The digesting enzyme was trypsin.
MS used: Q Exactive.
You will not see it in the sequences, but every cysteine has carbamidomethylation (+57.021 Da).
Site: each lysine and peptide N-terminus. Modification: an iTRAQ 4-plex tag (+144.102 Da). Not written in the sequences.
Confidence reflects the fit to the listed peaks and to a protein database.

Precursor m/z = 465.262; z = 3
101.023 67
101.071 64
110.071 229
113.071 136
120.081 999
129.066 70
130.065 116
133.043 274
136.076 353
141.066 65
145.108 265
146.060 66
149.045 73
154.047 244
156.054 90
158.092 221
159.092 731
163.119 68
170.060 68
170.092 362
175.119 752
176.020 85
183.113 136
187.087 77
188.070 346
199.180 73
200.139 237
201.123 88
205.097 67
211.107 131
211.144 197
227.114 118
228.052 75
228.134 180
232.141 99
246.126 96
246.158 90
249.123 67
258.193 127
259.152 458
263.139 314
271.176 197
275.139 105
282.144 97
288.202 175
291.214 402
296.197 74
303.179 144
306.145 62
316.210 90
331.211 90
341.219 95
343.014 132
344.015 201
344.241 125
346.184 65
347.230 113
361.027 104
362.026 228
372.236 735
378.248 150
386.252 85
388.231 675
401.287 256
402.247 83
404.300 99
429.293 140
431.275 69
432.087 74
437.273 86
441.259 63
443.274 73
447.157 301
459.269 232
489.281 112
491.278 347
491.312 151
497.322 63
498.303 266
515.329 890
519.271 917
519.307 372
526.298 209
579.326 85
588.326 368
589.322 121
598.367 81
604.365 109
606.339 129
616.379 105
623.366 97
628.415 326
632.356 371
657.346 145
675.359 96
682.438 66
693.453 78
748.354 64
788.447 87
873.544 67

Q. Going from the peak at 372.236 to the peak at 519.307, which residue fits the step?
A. The residue mass of phenylalanine (F) is 147.068, which matches the gap of 147.071.

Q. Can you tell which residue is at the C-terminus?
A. Arginine, i.e. R.

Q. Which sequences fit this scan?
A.
1) NLFSCINLLR	99%

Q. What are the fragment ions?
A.
  175.119 y1
  288.202 y2
  401.287 y3
  515.329 y4
  628.415 y5
  788.447 y6
  259.152 b1
  372.236 b2
  519.307 b3
  606.339 b4
  158.092 y1-NH3
  271.176 y2-NH3
  497.322 y4-H2O
  498.303 y4-NH3
  588.326 b4-H2O
  748.354 b5-H2O
  344.241 a2
  491.312 a3
  341.219 internal INL
  120.081 F immonium
  133.043 C(cam) immonium
  145.108 whole tag